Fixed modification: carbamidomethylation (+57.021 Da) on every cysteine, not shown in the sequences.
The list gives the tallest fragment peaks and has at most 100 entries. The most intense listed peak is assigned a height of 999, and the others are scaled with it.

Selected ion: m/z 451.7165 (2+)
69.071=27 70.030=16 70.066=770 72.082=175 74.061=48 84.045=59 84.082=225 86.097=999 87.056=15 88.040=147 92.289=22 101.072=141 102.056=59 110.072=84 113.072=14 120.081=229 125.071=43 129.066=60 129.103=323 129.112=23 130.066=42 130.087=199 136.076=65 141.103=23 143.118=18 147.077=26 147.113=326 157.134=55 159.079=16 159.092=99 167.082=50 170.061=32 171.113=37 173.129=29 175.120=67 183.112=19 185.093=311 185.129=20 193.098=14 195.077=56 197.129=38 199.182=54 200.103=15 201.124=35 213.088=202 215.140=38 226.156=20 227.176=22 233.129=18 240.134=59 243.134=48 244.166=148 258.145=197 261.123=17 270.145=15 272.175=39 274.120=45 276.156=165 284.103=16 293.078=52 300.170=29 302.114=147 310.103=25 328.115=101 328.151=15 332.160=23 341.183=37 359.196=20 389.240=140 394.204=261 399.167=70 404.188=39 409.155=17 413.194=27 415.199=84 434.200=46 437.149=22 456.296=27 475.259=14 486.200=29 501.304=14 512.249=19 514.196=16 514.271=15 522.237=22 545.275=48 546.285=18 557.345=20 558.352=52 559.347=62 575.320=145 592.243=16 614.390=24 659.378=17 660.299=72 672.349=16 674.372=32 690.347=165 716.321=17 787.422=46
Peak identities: 147.113 -> y1+ +K; 276.156 -> y2+ +E; 389.240 -> y3+ +L; 575.320 -> y4+ +W; 690.347 -> y5+ +D; 394.204 -> y6++ +P; 213.088 -> b2+ +DP; 328.115 -> b3+ +D; 514.196 -> b4+ +W; 129.103 -> y1-H2O+; 130.087 -> y1-NH3+; 258.145 -> y2-H2O+; 195.077 -> b2-H2O+; 310.103 -> b3-H2O+; 88.040 -> a1+; 185.093 -> a2+; 486.200 -> a4+; 215.140 -> int. LE-CO; 243.134 -> int. LE; 272.175 -> int. WL-CO; 274.120 -> int. DW-CO; 300.170 -> int. WL; 302.114 -> int. DW; 399.167 -> int. PDW; 415.199 -> int. DWL; 512.249 -> int. PDWL; 70.066 -> imm(P); 84.045 -> imm(E-H2O); 84.082 -> imm(K-NH3); 86.097 -> imm(L/I); 102.056 -> imm(E); 159.092 -> imm(W)
Candidate: DPDWLEK (0.99)
Mass error: +0.3 ppm
Explained intensity: 67%
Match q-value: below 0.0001

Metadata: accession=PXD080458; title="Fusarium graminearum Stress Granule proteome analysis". Sample from Fusarium graminearum. Recorded for this sample: extract: stress granule-enriched fraction. Digest: trypsin. MS/MS acquired on Q Exactive.